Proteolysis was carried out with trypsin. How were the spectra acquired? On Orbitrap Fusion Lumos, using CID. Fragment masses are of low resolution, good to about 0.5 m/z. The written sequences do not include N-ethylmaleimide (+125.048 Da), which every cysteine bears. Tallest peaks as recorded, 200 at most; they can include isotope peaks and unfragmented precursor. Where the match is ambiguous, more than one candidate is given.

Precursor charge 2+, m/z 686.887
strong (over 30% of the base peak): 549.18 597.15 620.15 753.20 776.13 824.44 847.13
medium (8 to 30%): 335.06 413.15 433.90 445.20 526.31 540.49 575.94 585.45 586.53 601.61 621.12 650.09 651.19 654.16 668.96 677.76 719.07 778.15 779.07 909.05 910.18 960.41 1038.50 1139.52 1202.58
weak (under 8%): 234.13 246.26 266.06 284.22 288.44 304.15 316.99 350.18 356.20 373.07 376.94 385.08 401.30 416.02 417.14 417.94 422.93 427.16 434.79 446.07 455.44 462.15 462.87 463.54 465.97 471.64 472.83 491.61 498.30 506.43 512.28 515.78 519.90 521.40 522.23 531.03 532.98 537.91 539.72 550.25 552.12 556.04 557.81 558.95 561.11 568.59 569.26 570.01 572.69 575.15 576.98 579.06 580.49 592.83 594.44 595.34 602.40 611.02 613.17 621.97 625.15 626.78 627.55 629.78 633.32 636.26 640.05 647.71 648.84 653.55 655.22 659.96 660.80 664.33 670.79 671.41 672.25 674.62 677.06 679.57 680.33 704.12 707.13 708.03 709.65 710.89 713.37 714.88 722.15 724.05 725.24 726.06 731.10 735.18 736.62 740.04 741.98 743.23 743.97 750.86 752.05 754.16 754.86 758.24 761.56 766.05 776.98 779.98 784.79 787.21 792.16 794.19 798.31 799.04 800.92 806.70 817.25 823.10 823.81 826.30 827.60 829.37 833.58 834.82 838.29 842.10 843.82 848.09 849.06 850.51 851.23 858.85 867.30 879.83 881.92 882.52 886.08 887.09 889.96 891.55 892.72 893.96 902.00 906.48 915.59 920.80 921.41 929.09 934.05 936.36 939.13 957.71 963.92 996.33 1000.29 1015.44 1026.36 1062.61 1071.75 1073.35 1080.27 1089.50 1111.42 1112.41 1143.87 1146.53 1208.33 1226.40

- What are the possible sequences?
  AVLELAGVADVTSK (99%)

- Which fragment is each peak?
  y8 776.13, y6 620.15, b6 597.15, b8 753.20, y5 549.18, b9 824.44, y9 847.13, b11 1038.50, prec-18(2+) 677.76, y10 960.41, b7 654.16, y12(2+) 601.61, y7 719.07, b5 526.31, y3 335.06, y4 433.90, b4 413.15, y6 iso1 621.12, b12 1139.52, y12 1202.58, y13(2+) 651.19, y8 iso1 776.98, b8 iso1 754.16, b7 iso1 655.22, b13 1226.40, y4 iso1 434.79, y9 iso1 848.09, y5 iso1 550.25

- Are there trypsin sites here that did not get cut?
  No site was missed.

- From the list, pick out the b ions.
  b4, b5, b6, b7, b8, b9, b11, b12 and b13.

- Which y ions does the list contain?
  y3, y4, y5, y6, y7, y8, y9, y10, y12 and y13.

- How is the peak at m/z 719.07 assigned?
  Peak m/z 719.07 -> y7: the last 7 residues (VADVTSK), charge 1+.